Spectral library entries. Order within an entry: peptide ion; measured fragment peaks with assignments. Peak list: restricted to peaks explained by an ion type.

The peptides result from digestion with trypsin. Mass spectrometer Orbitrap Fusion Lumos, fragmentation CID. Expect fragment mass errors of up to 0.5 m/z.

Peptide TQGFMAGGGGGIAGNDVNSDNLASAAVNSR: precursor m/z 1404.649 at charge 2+
546.07	16	y5+
704.14	49	y7+
757.26	8	y8-H2O+
775.13	43	y8+
888.27	17	y9+
1002.50	66	y10+
1016.20	12	b12-H2O+
1034.20	19	b12+
1087.12	16	y24++
1105.19	9	b13+
1117.56	21	y11+
1187.41	7	y12-NH3+
1204.40	36	y12+
1258.46	12	b15-H2O+
1261.61	18	y27++
1281.14	21	y28-H2O++
1289.82	38	y28++
1300.56	12	y13-H2O+
1301.51	9	y13-H2O+ 13C
1318.53	64	y13+
1319.53	12	y13+ 13C
1373.56	10	b16-H2O+
1417.62	27	y14+
1472.41	14	b17-H2O+
1490.53	19	b17+
1532.63	41	y15+
1604.49	11	b18+
1646.70	29	y16+
1685.68	7	y17-H2O+
1686.67	13	y17-NH3+
1691.64	18	b19+
1703.69	74	y17+
1774.58	100	y18+
1775.51	9	y18+ 13C
1806.58	22	b20+
1920.76	7	b21+
1944.90	22	y20+
Estimated confidence: firm, 99%

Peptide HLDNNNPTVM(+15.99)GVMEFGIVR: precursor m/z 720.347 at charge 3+
387.21	8	y3+
444.50	28	y4+
494.29	23	b9-H2O++
567.91	13	b10-H2O++
591.46	26	y5+
596.47	9	b11-H2O++
627.34	14	y11++
645.99	36	b12-H2O++
654.82	65	b12++
690.34	7	b6-H2O+
702.40	100	y6-H2O+
708.41	20	b6+
711.50	30	b13-H2O++
775.85	8	b14-H2O++
788.43	9	b7-NH3+
851.25	58	y7+
858.31	26	b15++
886.90	19	b16++
934.53	9	b17-H2O++
993.10	30	b18++
1152.45	14	b10+
1154.63	19	y10+
Estimated confidence: firm, 99%

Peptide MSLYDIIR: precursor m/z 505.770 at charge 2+
175.06	3	y1+
191.12	10	a2+
201.09	7	b2-H2O+
219.05	23	b2+
288.17	10	y2+
314.17	40	b3-H2O+
332.17	15	b3+
396.65	15	y6++
401.16	14	y3+
467.06	12	a4+
494.99	9	b4+
496.81	71	parent-H2O++
516.19	34	y4+
679.15	92	y5+
792.27	100	y6+
793.41	5	y6+ 13C
879.26	68	y7+
Estimated confidence: firm, 99%

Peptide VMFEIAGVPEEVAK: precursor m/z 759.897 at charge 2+
507.11	5	b4+
592.17	8	a5+
620.11	13	b5+
644.60	7	y12++
663.06	5	a6+
672.21	100	y6+
691.09	37	b6+
692.01	1	b6+ 13C
748.16	8	b7+
750.80	4	parent-H2O++
771.23	13	y7+
819.20	6	a8+
828.23	61	y8+
847.20	68	b8+
899.24	31	y9+
900.36	2	y9+ 13C
1012.50	10	y10+
1288.68	3	y12+
1301.54	4	b12+
Estimated confidence: firm, 99%

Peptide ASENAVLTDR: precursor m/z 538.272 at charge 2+
175.10	6	y1+
290.13	11	y2+
383.98	4	b4-H2O+
391.14	49	y3+
392.18	8	y3+ 13C
402.14	8	b4+
455.02	12	b5-H2O+
456.06	20	b5-NH3+
459.19	14	y8++
473.16	29	b5+
486.04	5	y4-H2O+
502.84	8	y9++
504.14	90	y4+
504.99	6	y4+ 13C
529.30	100	parent-H2O++
554.12	17	b6-H2O+
554.97	21	b6-NH3+
572.07	32	b6+
585.11	3	y5-H2O+
603.17	70	y5+
604.20	5	y5+ 13C
667.08	13	b7-H2O+
674.19	14	y6+
675.36	7	y6+ 13C
685.15	21	b7+
786.39	6	b8+
788.28	22	y7+
901.18	7	b9+
Estimated confidence: firm, 99%

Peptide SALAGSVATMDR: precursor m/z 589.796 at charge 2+
272.21	16	b3+
290.08	9	y2+
343.13	15	b4+
400.15	6	b5+
421.11	13	y3+
487.10	10	b6+
510.57	36	y10++
522.10	33	y4+
568.09	57	b7-H2O+
580.67	100	parent-H2O++
592.96	6	y5+
639.22	12	b8-H2O+
657.11	15	b8+
692.03	16	y6+
740.17	4	b9-H2O+
779.16	18	y7+
836.16	66	y8+
889.13	9	b10+
907.15	33	y9+
1004.48	5	b11+
Estimated confidence: firm, 99%